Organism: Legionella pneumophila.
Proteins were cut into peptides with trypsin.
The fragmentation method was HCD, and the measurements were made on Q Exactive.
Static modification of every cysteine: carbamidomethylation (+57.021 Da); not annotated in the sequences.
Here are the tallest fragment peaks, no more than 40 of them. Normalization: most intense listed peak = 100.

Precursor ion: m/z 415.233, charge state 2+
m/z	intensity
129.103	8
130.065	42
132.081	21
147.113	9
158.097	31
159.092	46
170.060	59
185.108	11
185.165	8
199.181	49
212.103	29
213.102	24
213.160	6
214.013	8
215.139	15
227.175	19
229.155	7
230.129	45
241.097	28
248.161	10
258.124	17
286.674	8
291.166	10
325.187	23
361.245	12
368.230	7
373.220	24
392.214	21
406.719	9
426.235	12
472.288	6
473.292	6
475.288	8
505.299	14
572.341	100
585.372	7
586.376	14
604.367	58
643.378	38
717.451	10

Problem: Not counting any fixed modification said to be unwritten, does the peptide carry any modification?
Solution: No modification to report.

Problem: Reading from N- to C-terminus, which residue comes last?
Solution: Residue: lysine (K).

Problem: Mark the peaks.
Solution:
129.103	y1-H2O
147.113	y1
159.092	imm. W
230.129	a2
248.161	y2
258.124	b2
286.674	y5²⁺
325.187	PNI internal
361.245	y3
406.719	prec-NH3²⁺
426.235	PNIT internal
475.288	y4
572.341	y5
643.378	y6

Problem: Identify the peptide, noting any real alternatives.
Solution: WAPNITK
Reliability: 99%

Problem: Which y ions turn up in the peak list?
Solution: y1, y2, y3, y4, y5 and y6.

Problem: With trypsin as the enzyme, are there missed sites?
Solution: Zero.